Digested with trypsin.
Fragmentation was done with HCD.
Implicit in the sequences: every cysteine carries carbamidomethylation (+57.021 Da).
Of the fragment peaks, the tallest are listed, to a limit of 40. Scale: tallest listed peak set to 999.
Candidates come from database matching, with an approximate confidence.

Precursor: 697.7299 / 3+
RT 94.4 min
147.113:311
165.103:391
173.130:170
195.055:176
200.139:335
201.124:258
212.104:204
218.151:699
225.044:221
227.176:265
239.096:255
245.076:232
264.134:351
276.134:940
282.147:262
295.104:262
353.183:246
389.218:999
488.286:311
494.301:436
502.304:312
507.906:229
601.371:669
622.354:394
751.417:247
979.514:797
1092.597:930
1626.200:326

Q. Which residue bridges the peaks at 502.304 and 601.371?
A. A difference of 99.067 is observed; it matches valine (V), residue mass 99.068.

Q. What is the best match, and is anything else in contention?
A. FQILVPTTVLDELQYIAK (very strong)

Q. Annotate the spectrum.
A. 147.113 (y1), 218.151 (y2), 494.301 (y4), 622.354 (y5), 979.514 (y8), 1092.597 (y9), 276.134 (b2), 389.218 (b3), 502.304 (b4), 601.371 (b5), 200.139 (y2-H2O), 201.124 (y2-NH3), 227.176 (internal IL), 245.076 (internal DE)

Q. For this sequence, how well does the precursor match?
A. That is an error of +0.7 ppm, since the calculated m/z is 697.7294.

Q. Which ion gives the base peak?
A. The ion b3 accounts for m/z 389.218: the first 3 residues (FQI), charge 1+.

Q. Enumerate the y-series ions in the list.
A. y1, y2, y4, y5, y8 and y9.

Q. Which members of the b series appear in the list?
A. b2, b3, b4 and b5.